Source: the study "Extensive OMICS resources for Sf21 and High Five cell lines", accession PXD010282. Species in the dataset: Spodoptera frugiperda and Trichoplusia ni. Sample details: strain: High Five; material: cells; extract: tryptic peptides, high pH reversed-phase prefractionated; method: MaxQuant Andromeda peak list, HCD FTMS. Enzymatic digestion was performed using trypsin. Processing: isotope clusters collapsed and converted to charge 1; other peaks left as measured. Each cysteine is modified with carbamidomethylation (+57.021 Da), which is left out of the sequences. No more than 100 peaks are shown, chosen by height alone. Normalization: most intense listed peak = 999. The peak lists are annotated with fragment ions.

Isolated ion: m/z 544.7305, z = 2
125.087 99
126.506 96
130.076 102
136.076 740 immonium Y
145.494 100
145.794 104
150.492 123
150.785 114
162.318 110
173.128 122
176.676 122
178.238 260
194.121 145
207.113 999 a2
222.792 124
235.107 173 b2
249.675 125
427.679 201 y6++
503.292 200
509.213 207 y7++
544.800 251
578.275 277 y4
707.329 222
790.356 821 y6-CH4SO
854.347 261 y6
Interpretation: AYM(+15.99)EYHMK
P(correct): 95%
Lower-ranked matches: none
Calculated mass: 1087.4467 Da
Backbone bonds with an ion: 3 of 7